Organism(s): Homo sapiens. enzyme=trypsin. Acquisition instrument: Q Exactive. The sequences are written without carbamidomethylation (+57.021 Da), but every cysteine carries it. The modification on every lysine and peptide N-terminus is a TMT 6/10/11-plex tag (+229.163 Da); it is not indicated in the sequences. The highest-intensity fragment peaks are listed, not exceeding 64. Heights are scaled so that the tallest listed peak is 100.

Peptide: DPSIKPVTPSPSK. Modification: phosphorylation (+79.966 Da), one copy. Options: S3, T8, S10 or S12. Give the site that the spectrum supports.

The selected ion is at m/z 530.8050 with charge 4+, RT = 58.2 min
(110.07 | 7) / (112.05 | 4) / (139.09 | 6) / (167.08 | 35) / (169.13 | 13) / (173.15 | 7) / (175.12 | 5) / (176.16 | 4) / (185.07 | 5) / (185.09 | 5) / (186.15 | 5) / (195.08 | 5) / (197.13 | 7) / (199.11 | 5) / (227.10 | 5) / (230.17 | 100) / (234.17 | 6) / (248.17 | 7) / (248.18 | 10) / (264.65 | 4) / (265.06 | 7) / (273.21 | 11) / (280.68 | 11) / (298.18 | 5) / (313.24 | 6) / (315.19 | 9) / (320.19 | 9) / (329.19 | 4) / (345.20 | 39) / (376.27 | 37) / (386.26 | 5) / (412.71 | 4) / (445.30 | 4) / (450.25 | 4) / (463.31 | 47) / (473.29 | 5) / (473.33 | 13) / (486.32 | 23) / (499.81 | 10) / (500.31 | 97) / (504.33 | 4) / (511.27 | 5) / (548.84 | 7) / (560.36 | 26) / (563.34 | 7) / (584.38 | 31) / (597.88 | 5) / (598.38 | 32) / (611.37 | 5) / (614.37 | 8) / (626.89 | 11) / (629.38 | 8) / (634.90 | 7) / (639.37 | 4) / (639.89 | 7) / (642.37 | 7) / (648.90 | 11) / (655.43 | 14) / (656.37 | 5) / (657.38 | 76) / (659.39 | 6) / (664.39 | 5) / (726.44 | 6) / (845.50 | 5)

S10 accounts for y5++ at 412.71 and b8++ at 648.90, which T8 cannot do. A fit to y3++ at 280.68, y2 at 463.31 and y3 at 560.36 is obtained with S10 and not with S12. The ion evidence from b5++ at 500.31, b7++ at 598.38 and b8++ at 648.90 matches a modified S10 and not a modification on S3. The residue carrying it is S10: DPSIKPVTPS(ph)PSK.

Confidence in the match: 0.98
Annotation:
230.17 tag ion
500.31 b5++
463.31 y2
345.20 b1
376.27 y1
598.38 b7++
560.36 y3
655.43 PSIK internal
648.90 b8++
280.68 y3++
315.19 y4-H3PO4++
629.38 y4-H3PO4
614.37 a4
639.89 b8-H2O++
642.37 b4
548.84 b6++
726.44 y5-H3PO4
511.27 b3-H2O
298.18 PSI internal
412.71 y5++
445.30 y2-H2O